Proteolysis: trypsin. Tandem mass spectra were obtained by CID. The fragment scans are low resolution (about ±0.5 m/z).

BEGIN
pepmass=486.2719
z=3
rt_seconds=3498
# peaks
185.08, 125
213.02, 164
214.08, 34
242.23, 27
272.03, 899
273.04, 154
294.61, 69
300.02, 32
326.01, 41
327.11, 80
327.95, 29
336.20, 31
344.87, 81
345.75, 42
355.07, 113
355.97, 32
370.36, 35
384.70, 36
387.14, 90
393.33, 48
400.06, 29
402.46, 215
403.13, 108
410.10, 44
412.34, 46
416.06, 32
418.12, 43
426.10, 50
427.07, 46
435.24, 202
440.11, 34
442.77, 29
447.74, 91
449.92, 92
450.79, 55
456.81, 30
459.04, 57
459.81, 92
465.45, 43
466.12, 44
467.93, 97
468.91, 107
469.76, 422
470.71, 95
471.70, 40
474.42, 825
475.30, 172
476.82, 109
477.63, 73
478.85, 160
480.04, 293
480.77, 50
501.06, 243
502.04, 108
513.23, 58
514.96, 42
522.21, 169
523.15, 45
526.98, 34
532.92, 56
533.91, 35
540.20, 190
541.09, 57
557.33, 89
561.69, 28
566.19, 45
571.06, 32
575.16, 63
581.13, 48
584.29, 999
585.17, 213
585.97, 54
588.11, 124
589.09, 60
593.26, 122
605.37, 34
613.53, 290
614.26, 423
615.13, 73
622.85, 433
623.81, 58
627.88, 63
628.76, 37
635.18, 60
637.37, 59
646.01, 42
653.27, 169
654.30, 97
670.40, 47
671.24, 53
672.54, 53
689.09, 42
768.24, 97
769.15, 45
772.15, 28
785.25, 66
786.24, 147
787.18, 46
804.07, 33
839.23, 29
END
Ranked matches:
* VLITILDTSNDPR (firm, 99%)
PTMs: none | Calculated mass: 1455.7933 Da | Share of listed intensity explained: 47% | Residues the ladder does not order: V1-L2, T4-I5, P12-R13
Peak annotations: b2 213.02; y2 272.03; b3 326.01; b6 2+ 327.11; y6 2+ 344.87; y3 387.14; y7 2+ 402.46; b8 2+ 435.24; b9-H2O 2+ 469.76; b9 2+ 478.85; y4 501.06; y4 isotope 502.04; b5-H2O 522.21; b5-H2O isotope 523.15; b5 540.20; b5 isotope 541.09; y10-H2O 2+ 557.33; b11-H2O 2+ 584.29; y5 588.11; y5 isotope 589.09; b11 2+ 593.26; y11 2+ 622.85; b6 653.27; y6 689.09; y7-H2O 786.24